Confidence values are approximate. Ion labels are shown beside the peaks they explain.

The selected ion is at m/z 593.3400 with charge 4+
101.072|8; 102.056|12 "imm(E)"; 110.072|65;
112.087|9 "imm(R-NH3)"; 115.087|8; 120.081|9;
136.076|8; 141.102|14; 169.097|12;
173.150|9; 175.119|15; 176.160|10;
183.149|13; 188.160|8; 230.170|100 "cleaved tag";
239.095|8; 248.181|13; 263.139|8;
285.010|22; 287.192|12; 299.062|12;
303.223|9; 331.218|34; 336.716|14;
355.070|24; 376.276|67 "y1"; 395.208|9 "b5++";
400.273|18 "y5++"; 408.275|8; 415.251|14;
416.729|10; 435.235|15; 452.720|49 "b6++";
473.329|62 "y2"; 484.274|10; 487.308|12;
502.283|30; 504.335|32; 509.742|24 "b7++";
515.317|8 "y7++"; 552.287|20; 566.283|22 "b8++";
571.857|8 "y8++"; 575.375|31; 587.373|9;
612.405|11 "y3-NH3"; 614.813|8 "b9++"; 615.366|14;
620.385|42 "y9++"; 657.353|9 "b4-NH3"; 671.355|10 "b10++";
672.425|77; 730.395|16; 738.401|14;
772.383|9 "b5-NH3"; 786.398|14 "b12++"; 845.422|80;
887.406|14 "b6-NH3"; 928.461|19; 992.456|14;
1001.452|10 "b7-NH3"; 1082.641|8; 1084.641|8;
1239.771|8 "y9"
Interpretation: [TMT6plex]-SSNRDDNLPLTEAVRPK[TMT6plex] [90%]
PTMs: a TMT 6/10/11-plex tag on the N-terminus and a TMT 6/10/11-plex tag on K17
Elemental formula: C95[13C]8H174N28[15N]2O33
Matched intensity: 40%
Protein: Synapse-associated protein 1 (Syap1, Q9D5V6)
Location: 245-261
Species: Mus musculus

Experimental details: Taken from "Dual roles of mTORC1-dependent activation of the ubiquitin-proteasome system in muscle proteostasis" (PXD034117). The sample is from Mus musculus. Recorded for this sample: material: skeletal muscle. Proteolysis was carried out with trypsin. The mass spectrometer used for acquisition was Q Exactive HF.